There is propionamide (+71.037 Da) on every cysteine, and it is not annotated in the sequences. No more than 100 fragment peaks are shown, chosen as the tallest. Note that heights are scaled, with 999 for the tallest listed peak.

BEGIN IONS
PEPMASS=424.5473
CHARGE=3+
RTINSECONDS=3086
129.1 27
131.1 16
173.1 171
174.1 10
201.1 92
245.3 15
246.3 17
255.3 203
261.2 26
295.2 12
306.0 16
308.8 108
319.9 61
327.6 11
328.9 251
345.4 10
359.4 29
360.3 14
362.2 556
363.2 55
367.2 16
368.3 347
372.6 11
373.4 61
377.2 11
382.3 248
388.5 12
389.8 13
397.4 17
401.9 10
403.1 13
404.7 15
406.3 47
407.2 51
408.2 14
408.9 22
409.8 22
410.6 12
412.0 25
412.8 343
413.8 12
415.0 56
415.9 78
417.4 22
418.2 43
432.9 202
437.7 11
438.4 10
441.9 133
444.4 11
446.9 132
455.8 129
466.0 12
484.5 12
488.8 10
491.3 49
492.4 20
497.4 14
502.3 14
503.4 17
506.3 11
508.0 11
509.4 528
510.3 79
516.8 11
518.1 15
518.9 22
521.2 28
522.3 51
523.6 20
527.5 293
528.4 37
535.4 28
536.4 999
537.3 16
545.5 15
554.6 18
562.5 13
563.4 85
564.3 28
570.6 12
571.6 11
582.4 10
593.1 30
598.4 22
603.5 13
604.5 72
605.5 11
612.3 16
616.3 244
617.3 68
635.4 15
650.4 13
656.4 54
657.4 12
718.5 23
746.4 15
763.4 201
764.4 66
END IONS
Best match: SIKDGDFFTNK 0.99
Mods: none | Molecular formula: C57H86N14O19 | Precursor error: +0.6 ppm | Intensity explained: 65% | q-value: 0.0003 | From protein: 2,3-bisphosphoglycerate-independent phosphoglycerate mutase (gpmI, Q181T7) | Measured neutral mass: 1270.620 Da | Stretches of unproven order: S1-I2, K3-D6
Peaks accounted for:
| m/z | ion |
|---|---|
| 129.1 | y1-H2O |
| 173.1 | a2 |
| 201.1 | b2 |
| 255.3 | y4^2 |
| 261.2 | y2 |
| 308.8 | b6^2 |
| 328.9 | y5^2 |
| 362.2 | y3 |
| 363.2 | y3 M+1 |
| 382.3 | b7^2 |
| 446.9 | b8-H2O^2 |
| 455.8 | b8^2 |
| 491.3 | y4-H2O |
| 492.4 | y4-H2O M+1 |
| 509.4 | y4 |
| 510.3 | y4 M+1 |
| 527.5 | y9-H2O^2 |
| 536.4 | y9^2 |
| 563.4 | b10^2 |
| 616.3 | b6 |
| 617.3 | b6 M+1 |
| 656.4 | y5 |
| 657.4 | y5 M+1 |
| 763.4 | b7 |
| 764.4 | b7 M+1 |

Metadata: Sample source (organism): Clostridioides difficile 630. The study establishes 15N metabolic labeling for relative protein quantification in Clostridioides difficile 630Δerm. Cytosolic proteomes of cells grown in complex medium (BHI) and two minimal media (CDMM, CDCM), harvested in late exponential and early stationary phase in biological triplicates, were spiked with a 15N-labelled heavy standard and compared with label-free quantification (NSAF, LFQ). Conditions of this sample: strain: 630Δerm; material: cells; extract: cytosolic protein fraction; medium: brain heart infusion (BHI) complex medium; time: late exponential phase; internal standard: 15N-labelled cells grown on 15N-CDCM. The enzyme used for digestion was trypsin. Spectra were recorded on LTQ Orbitrap Velos using CID fragmentation. Fragment m/z values are accurate only to about 0.5.